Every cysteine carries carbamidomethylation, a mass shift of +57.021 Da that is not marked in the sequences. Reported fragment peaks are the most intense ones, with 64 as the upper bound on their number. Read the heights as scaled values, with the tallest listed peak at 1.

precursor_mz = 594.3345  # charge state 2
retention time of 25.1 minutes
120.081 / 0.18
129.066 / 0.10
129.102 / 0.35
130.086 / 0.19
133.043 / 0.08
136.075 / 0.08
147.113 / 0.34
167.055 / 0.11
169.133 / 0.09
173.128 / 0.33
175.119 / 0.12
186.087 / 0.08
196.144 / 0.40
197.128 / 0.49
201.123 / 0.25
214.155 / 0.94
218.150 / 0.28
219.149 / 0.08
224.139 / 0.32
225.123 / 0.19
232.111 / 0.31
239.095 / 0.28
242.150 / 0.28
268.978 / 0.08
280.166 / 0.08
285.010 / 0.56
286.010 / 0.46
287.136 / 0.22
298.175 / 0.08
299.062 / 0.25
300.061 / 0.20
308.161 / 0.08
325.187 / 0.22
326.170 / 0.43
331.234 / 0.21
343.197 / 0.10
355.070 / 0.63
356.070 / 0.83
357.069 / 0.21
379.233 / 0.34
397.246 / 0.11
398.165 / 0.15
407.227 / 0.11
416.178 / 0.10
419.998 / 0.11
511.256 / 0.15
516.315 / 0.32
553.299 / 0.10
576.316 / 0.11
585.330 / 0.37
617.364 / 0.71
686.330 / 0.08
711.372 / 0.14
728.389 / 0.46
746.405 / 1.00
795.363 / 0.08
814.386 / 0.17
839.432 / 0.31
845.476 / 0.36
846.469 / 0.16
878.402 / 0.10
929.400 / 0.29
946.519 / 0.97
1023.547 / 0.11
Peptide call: QLTVETGQLAK
Match confidence: 0.99
Competing matches: none close
Formula: C51H90N14O18 | Mass error: -1.1 ppm | Intensity explained: 54% | Bond coverage: 8 of 10 | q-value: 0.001 | Precursor neutral mass: 1186.654 Da | Order taken from the database: Q1-L2, G7-Q8
Fragment annotation:
| m/z | ion |
|---|---|
| 147.113 | y1 |
| 218.150 | y2 |
| 331.234 | y3 |
| 516.315 | y5 |
| 617.364 | y6 |
| 746.405 | y7 |
| 845.476 | y8 |
| 946.519 | y9 |
| 242.150 | b2 |
| 343.197 | b3 |
| 129.102 | y1-H2O |
| 130.086 | y1-NH3 |
| 201.123 | y2-NH3 |
| 728.389 | y7-H2O |
| 224.139 | b2-H2O |
| 225.123 | b2-NH3 |
| 325.187 | b3-H2O |
| 326.170 | b3-NH3 |
| 553.299 | b5-H2O |
| 711.372 | b7-H2O |
| 839.432 | b8-H2O |
| 1023.547 | b10-H2O |
| 214.155 | a2 |
| 585.330 | parent-H2O++ |
| 186.087 | int(GQ) |
| 287.136 | int(TGQ) |
| 416.178 | int(ETGQ) |

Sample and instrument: Proteins were cut into peptides with trypsin. Precursors were fragmented using HCD; instrument: Q Exactive HF.